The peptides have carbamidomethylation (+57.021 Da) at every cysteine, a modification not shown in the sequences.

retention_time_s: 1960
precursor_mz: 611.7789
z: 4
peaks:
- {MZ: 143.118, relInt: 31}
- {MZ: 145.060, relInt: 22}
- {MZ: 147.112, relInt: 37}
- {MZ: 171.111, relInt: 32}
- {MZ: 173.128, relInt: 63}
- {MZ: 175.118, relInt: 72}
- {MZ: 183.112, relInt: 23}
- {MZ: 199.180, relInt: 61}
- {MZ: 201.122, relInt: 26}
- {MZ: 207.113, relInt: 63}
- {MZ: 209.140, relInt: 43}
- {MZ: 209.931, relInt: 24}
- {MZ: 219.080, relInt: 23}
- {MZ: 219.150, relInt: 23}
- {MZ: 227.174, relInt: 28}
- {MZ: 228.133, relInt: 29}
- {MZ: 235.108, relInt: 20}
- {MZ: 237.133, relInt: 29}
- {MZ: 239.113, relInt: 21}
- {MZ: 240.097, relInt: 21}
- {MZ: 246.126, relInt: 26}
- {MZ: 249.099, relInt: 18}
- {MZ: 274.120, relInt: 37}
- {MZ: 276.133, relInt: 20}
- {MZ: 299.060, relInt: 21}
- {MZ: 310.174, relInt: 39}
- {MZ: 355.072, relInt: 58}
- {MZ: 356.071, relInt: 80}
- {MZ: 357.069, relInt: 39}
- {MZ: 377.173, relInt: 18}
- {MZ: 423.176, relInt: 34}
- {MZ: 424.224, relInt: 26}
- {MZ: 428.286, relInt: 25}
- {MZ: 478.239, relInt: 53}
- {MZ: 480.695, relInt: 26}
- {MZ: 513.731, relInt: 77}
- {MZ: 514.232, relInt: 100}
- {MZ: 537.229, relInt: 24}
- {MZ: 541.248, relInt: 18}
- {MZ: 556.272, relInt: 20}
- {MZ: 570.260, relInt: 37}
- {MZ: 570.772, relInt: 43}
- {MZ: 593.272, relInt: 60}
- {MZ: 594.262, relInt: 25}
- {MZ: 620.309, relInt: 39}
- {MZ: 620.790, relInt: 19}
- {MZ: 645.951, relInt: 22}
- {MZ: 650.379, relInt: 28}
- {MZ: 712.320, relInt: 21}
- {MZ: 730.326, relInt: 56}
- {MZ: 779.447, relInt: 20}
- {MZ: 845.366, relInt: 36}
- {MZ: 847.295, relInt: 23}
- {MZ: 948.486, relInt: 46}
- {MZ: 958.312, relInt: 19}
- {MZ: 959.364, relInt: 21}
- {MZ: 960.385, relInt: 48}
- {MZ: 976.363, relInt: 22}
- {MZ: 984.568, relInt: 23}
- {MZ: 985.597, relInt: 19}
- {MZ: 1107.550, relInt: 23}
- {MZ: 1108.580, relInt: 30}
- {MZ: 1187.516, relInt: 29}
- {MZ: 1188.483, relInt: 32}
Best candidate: GSFSIQHTYHVDINDHDW[Oxidation]TR - about even
Neutral mass: 2443.086 Da
Matched peaks:
145.060  b2
175.118  y1
274.120  b3-H2O
423.176  y6++
478.239  y3
570.772  b10-H2O++
593.272  y4
594.262  y9++
620.309  b6
620.790  b11-NH3++
712.320  y11++
730.326  y5
845.366  y6
1187.516  y9

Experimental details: Origin (species): Homo sapiens. The study compares the proteome of whole ejaculate with the proteomes of seminal plasma and spermatozoa separated from the same ejaculate. The aim is to judge whether ejaculate can serve as a simple specimen for protein markers of male fertility. Semen came from three healthy normozoospermic fertile donors; each fraction was measured by label-free shotgun proteomics with technical replicate injections. Sample details: material: spermatozoa; clinical group: healthy normozoospermic fertile. Proteins were proteolysed with trypsin. Instrument | Q Exactive HF.